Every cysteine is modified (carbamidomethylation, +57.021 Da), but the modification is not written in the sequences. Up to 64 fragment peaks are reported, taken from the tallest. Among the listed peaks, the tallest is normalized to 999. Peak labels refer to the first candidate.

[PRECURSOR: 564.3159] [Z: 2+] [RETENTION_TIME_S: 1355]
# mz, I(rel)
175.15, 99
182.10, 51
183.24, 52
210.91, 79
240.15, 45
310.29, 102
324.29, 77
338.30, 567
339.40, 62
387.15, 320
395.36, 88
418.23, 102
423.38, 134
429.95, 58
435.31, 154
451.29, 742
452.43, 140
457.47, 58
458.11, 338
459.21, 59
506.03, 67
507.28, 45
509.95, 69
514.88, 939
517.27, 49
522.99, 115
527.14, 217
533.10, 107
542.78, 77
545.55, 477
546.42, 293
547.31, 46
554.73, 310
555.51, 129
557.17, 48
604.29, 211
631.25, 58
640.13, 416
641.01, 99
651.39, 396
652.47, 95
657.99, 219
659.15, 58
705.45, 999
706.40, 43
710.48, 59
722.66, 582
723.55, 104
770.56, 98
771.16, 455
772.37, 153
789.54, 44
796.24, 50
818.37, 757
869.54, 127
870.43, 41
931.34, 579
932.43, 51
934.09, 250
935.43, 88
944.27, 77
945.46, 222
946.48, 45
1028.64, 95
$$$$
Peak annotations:
| m/z | ion |
|---|---|
| 310.29 | b(3) |
| 395.36 | a(4) |
| 418.23 | y(4) |
| 423.38 | b(4) |
| 514.88 | y(10)++ |
| 533.10 | y(5) |
| 604.29 | y(6) |
| 705.45 | y(7) |
| 706.40 | y(7) isotope |
| 710.48 | b(7) |
| 818.37 | y(8) |
| 931.34 | y(9) |
| 932.43 | y(9) isotope |
| 1028.64 | y(10) |
Best match: VPIITADEAAK, near certain
Calculated monoisotopic mass: 1126.6234 Da | Matched intensity: 33% | Backbone bonds with an ion: 7 of 10 | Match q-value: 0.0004 | Organism: Anaerotignum neopropionicum | Stretches of unproven order: E8-K11

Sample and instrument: Species in the dataset: Acetobacterium wieringae and Anaerotignum neopropionicum DSM 3847. Recorded for this sample: strain: Acetobacterium wieringae strain JM + Anaerotignum neopropionicum DSM 3847; material: cell pellet; treatment: carbon monoxide with 20 mM acetate; medium: basal medium with 1 mM formate, 0.1 g/L yeast extract, 20 mM acetate, CO/N2/CO2 (50:30:20) headspace; time: day 15; extract: SDS lysate, in-gel trypsin digest; fraction: gel slice 2. Proteins were proteolysed with trypsin. The spectra come from LTQ Orbitrap, and fragmentation was by CID. Fragments were measured at unit resolution, so match them within 0.5 m/z.